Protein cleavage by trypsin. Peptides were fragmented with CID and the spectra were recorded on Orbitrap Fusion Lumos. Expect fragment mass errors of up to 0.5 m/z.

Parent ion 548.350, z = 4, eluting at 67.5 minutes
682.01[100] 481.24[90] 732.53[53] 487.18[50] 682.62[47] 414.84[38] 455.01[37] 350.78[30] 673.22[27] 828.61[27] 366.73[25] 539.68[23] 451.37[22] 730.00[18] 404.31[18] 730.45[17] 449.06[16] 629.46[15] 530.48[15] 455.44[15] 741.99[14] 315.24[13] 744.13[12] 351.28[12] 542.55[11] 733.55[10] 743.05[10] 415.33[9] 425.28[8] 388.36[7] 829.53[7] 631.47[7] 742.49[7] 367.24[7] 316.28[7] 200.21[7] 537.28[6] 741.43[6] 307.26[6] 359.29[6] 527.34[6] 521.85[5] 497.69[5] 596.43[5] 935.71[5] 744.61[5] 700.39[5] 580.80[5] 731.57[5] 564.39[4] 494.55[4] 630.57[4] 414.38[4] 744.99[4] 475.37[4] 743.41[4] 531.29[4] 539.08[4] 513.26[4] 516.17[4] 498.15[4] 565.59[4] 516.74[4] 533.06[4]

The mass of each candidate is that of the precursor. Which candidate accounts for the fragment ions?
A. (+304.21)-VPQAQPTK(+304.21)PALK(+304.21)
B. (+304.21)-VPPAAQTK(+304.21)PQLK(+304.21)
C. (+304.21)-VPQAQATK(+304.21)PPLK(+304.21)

A; (+304.21)-VPQAQPTK(+304.21)PALK(+304.21). Count of matched b and y ions: 13 for A, 5 for B and 10 for C.

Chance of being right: 0.99
Peak identities: 315.24 [b(3)^2], 350.78 [b(4)^2], 366.73 [y(4)^2], 404.31 [b(1)], 414.84 [b(5)^2], 451.37 [y(1)], 629.46 [b(3)], 630.57 [b(3) 13C], 673.22 [y(7)-H2O^2], 682.01 [y(7)^2], 700.39 [b(4)], 730.00 [b(8)^2], 732.53 [y(4)], 733.55 [y(4) 13C], 828.61 [b(5)], 829.53 [b(5) 13C]